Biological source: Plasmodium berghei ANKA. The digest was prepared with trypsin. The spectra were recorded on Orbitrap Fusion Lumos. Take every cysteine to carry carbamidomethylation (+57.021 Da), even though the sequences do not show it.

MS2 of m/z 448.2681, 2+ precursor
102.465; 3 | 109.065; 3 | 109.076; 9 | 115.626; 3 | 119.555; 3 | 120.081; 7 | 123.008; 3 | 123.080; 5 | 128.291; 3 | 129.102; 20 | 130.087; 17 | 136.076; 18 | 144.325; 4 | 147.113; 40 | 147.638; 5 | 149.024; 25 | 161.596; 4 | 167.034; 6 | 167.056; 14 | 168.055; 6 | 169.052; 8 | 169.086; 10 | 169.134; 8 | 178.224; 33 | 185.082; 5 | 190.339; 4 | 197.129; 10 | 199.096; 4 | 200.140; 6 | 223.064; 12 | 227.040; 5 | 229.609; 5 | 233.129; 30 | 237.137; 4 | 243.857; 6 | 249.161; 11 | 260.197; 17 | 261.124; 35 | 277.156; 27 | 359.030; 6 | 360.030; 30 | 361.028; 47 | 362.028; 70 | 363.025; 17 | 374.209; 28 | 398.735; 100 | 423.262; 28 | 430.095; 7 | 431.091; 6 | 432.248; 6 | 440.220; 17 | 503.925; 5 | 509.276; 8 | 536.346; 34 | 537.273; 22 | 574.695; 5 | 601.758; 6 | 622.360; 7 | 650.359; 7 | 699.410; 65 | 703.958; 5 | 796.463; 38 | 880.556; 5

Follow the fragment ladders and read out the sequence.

The precursor m/z of 448.2681 at charge 2+ translates to a neutral mass of 894.522 Da.

Start at 19.018 (water plus a proton) and follow the y series from the C-terminus:
y1 147.113: +128.095 = K
y2 260.197: +113.084 = L/I
y3 423.262: +163.065 = Y
y4 536.346: +113.084 = L/I
y5 699.410: +163.064 = Y
y6 796.463: +97.053 = P
From the end of the y ladder to the whole peptide (MH+): 99.07 = V

matched_peptide = VPYIYLK; calculated_mass = 894.521 Da. Telling L from I takes more than these masses.

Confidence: near certain, 99%
Labelled peaks: 129.10 (y1-18) | 130.09 (y1-17) | 136.08 (imm. Y) | 147.11 (y1) | 169.13 (a2) | 197.13 (b2) | 260.20 (y2) | 374.21 (internal-PYI) | 398.74 (y6^2+) | 423.26 (y3) | 440.22 (internal-YIY) | 536.35 (y4) | 537.27 (internal-PYIY) | 650.36 (internal-PYIYL) | 699.41 (y5) | 796.46 (y6)